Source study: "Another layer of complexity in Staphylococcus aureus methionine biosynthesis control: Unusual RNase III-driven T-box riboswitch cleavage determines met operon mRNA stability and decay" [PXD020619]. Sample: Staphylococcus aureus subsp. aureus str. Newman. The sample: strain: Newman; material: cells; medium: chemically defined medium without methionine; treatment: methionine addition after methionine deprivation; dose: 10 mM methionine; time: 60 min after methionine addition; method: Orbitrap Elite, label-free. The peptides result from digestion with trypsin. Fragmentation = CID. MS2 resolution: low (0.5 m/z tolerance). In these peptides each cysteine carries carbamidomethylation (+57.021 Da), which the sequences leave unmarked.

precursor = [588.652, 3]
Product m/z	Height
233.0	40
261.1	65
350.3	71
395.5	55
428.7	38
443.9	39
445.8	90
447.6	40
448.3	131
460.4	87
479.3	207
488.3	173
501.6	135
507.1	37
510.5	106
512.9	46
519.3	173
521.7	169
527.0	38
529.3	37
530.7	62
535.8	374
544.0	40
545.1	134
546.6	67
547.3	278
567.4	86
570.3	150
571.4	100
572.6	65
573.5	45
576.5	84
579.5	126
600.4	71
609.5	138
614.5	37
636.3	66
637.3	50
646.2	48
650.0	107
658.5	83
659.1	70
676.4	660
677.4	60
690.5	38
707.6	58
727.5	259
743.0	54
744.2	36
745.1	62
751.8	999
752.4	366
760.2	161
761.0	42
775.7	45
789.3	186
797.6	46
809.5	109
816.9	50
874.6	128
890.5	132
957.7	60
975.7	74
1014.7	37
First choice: IGLKDSIFTIEVDGEK (prob. 0.99)
Elemental formula: C79H130N18O27; Calculated monoisotopic mass: 1762.9353 Da; Intensity explained: 48%; Backbone bonds with an ion: 10 of 15; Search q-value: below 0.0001; Precursor neutral mass: 1762.934 Da
Annotated peaks: 445.8 = y8^2 | 448.3 = y4 | 479.3 = b9-H2O^2 | 488.3 = b9^2 | 510.5 = y9-H2O^2 or b5-NH3 | 519.3 = y9^2 | 529.3 = y5-H2O | 535.8 = b10-H2O^2 | 545.1 = b10^2 | 547.3 = y5 | 609.5 = b11^2 | 614.5 = b6 | 650.0 = b12-H2O^2 | 676.4 = y6 | 677.4 = y6+i | 727.5 = b7 | 745.1 = b14^2 | 789.3 = y7 | 797.6 = y14^2 | 809.5 = b15^2 | 874.6 = b8 | 890.5 = y8 | 975.7 = b9